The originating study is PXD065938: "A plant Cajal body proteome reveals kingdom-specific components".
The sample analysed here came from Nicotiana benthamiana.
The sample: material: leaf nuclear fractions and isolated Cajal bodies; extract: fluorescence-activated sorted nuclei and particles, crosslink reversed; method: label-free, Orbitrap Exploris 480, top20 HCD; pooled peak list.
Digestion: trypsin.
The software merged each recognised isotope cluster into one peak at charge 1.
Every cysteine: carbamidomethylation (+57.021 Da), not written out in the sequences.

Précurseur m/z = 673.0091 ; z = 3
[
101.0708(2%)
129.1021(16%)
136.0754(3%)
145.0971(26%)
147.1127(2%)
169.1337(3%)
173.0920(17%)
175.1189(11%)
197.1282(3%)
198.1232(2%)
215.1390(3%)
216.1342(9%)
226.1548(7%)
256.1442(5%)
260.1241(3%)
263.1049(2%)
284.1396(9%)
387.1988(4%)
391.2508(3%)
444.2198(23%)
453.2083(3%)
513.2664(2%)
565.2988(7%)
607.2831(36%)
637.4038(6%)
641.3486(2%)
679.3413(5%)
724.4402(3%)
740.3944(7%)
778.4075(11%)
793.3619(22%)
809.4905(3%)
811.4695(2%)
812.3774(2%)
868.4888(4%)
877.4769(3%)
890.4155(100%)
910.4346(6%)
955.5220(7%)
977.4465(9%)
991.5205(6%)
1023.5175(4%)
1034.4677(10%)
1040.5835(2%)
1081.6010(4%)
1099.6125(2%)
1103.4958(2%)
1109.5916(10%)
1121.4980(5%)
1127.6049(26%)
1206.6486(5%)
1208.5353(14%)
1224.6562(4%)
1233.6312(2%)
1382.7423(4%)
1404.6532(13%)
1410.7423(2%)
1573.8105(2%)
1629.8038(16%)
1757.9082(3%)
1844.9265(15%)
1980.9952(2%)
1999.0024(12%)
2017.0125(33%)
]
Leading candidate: unidentified
Observed mass: 2016.005 Da